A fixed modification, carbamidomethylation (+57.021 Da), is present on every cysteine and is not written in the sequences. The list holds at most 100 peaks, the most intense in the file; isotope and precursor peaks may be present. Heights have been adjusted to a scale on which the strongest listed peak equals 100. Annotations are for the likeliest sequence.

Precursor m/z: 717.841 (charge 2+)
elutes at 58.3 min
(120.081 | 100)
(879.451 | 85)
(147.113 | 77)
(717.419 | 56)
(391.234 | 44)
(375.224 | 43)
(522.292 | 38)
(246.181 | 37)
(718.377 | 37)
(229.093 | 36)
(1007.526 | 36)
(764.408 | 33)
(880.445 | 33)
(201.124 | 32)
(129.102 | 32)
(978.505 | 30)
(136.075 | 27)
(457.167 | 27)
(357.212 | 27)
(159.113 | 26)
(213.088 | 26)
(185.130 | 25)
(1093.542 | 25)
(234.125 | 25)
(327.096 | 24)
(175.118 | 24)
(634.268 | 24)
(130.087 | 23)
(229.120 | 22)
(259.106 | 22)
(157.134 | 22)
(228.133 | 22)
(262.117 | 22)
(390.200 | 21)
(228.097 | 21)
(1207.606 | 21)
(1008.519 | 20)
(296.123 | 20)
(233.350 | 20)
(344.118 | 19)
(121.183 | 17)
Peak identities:
120.081 immonium F
129.102 y(1)-H2O
130.087 y(1)-NH3
147.113 y(1)
201.124 int EV-CO
228.097 b(2)
229.093 int NN
229.120 int EV
246.181 y(2)
344.118 int NND
357.212 y(3)-H2O
375.224 y(3)
390.200 int ELF
457.167 b(4)
522.292 y(4)
879.451 y(7)
978.505 y(8)
1093.542 y(9)
Putative peptide: [Acetyl]-ANNDVDELFEVK (99%)
Mods: acetylation on the N-terminus
Formula: C62H95N15O24
Matched intensity: 53%
Stretches of unproven order: A1-N2, D6-L8

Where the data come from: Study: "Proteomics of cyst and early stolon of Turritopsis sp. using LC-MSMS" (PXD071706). Proteomic comparison of mechanical injury-induced cysts and early stolons of the immortal jellyfish Turritopsis sp., focusing on extracellular signal sensing and translation initiation. Three biological replicates of each stage were analysed label-free. Sample conditions: organism: Turritopsis sp; material: cyst; treatment: mechanical injury. The peptides result from digestion with trypsin. For these measurements the instrument was LTQ Orbitrap and fragmentation was done by HCD.